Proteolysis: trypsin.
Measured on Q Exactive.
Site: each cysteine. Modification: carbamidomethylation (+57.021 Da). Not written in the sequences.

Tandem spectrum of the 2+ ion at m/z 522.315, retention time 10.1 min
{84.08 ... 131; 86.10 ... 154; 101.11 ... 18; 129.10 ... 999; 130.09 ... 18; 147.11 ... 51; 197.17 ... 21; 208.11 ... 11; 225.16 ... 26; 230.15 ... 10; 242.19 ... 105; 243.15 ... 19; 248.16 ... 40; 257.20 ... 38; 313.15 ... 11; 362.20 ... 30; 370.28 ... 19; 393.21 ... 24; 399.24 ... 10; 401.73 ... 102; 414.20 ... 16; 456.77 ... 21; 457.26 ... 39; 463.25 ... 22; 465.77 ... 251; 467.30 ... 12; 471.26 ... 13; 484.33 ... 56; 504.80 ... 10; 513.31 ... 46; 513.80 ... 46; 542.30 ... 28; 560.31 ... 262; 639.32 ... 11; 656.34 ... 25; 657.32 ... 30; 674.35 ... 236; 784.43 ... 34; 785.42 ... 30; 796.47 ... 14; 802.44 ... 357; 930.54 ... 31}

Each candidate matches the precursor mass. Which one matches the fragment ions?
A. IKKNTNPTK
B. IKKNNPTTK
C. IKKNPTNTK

Candidate C. Matching the b and y ions to the spectrum gives 12 for A, 12 for B and 14 for C.

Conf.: 99%
Peaks accounted for:
- 84.08: imm. K-17
- 86.10: imm. L/I
- 101.11: imm. K
- 129.10: y(1)-18
- 130.09: y(1)-17
- 147.11: y(1)
- 225.16: b(2)-17
- 230.15: y(2)-18
- 242.19: b(2)
- 243.15: int KN
- 248.16: y(2)
- 257.20: int KK
- 313.15: int NPT
- 362.20: y(3)
- 370.28: b(3)
- 393.21: y(7)-17(2+)
- 401.73: y(7)(2+)
- 414.20: int PTNT
- 456.77: y(8)-18(2+)
- 457.26: y(8)-17(2+)
- 463.25: y(4)
- 465.77: y(8)(2+)
- 484.33: b(4)
- 513.31: precursor-18(2+)
- 513.80: precursor-17(2+)
- 542.30: y(5)-18
- 560.31: y(5)
- 656.34: y(6)-18
- 657.32: y(6)-17
- 674.35: y(6)
- 784.43: y(7)-18
- 785.42: y(7)-17
- 796.47: b(7)
- 802.44: y(7)
- 930.54: y(8)